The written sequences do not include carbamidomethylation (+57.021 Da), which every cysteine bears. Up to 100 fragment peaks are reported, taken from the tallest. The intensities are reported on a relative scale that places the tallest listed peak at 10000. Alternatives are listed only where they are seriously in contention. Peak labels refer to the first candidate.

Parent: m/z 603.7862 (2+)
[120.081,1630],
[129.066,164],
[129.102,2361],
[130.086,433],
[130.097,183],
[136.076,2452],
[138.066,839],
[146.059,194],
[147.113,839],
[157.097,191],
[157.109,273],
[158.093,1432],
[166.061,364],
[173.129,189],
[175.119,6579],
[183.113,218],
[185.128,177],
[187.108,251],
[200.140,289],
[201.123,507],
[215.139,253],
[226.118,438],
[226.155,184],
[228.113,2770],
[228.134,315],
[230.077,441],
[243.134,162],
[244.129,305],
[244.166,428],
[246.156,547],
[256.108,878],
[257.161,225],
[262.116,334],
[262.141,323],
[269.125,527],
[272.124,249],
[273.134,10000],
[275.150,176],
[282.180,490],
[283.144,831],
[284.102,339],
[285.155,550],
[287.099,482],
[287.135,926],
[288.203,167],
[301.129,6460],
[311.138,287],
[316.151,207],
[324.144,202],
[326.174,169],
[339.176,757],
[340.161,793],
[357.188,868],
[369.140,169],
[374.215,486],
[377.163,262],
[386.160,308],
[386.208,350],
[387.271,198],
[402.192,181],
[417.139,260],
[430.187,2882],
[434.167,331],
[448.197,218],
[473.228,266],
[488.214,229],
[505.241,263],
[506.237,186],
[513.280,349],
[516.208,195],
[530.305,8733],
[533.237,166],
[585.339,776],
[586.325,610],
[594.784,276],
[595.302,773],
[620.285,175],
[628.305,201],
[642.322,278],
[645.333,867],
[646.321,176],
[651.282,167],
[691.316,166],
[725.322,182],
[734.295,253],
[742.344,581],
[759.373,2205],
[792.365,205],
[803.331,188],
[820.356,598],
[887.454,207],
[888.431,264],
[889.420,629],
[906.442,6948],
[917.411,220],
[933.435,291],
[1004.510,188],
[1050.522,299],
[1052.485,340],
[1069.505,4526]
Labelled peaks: 175.12 -> y1, 246.16 -> y2, 374.22 -> y3, 530.31 -> y5, 645.33 -> y6, 759.37 -> y7, 906.44 -> y8, 1069.51 -> y9, 301.13 -> b2, 448.20 -> b3, 734.30 -> b6, 157.11 -> y1-H2O, 158.09 -> y1-NH3, 357.19 -> y3-NH3, 513.28 -> y5-NH3, 628.31 -> y6-NH3, 742.34 -> y7-NH3, 888.43 -> y8-H2O, 889.42 -> y8-NH3, 1052.49 -> y9-NH3, 430.19 -> b3-H2O, 273.13 -> a2, 594.78 -> precursor-H2O 2+, 129.10 -> int(GV-CO), 157.10 -> int(GV), 200.14 -> int(VQ-CO), 228.13 -> int(VQ), 230.08 -> int(ND), 272.12 -> int(DGV), 283.14 -> int(YF-CO), 285.16 -> int(GVQ), 287.10 -> int(NDG), 311.14 -> int(YF), 434.17 -> int(FNDG), 120.08 -> imm(F), 136.08 -> imm(Y)
What it could be:
  HYFNDGVQAR - 99%
Calculated monoisotopic mass: 1205.5578 Da; Precursor mass error: +0.1 ppm; Explained intensity: 73%; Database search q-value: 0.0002; Protein match: corrinoid adenosyltransferase (cobO, Q73R81); Measured neutral mass: 1205.558 Da; Order not fixed by the main ion series: none
Likely also present: RYGENAELVR [z=2] - 387.27 -> y3, 506.24 -> b4, 691.32 -> b6, 820.36 -> b7, 887.45 -> y8, 1050.52 -> y9

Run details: This sample is of Treponema denticola ATCC 35405 origin. SDS-PAGE for 6 min, in-gel trypsin digestion, Orbitrap (Q Exactive) LC-MS/MS, label-free quantification with MaxQuant. Sample details: strain: ATCC 35405. Digestion was done with trypsin. Spectra were acquired on Q Exactive.